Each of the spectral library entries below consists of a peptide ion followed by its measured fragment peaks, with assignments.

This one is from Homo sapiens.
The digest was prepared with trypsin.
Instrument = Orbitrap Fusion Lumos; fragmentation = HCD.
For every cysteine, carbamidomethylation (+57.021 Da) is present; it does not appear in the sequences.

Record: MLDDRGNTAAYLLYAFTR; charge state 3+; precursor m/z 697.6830
[120.081,74] (F immonium)
[136.076,512] (Y immonium)
[175.119,93] (y1)
[178.281,92]
[199.180,30] (internal LL-CO)
[207.113,40] (internal AY-CO)
[217.137,104] (a2)
[221.084,35]
[227.175,28] (internal LL)
[235.108,49] (internal AY)
[239.095,62]
[249.160,111] (internal YL-CO)
[259.140,31] (y2-NH3)
[276.167,54] (y2)
[277.154,70] (internal YL)
[295.103,52]
[348.192,35] (internal AYL)
[369.122,34]
[423.235,160] (y3)
[443.198,36] (b8-H2O²⁺)
[452.203,51] (b8²⁺)
[473.724,85]
[478.716,45] (b9-H2O²⁺)
[487.721,70] (b9²⁺)
[494.272,363] (y4)
[514.234,51] (b10-H2O²⁺)
[514.727,29] (b10-NH3²⁺)
[523.240,112] (b10²⁺)
[590.774,75]
[595.768,35] (b11-H2O²⁺)
[596.262,43] (b11-NH3²⁺)
[604.772,83] (b11²⁺)
[613.305,30]
[657.335,999] (y5)
[659.274,33]
[661.312,35] (b12²⁺)
[770.419,885] (y6)
[784.349,37]
[785.352,53]
[801.348,29]
[802.351,46] (b7)
[821.377,29]
[843.397,30]
[883.503,359] (y7)
[903.400,60] (b8)
[904.489,31]
[914.432,72]
[923.958,81] (y16²⁺)
[925.490,32]
[932.400,36]
[934.449,27]
[974.436,110] (b9)
[980.499,46] (y17²⁺)
[1017.476,80] (a10)
[1019.460,30]
[1045.472,646] (b10)
[1046.570,158] (y8)
[1077.495,40]
[1117.603,161] (y9)
[1133.631,41]
[1180.541,65] (a11)
[1208.535,414] (b11)
[1293.628,50] (a12)
[1321.621,168] (b12)
Match probability: 99%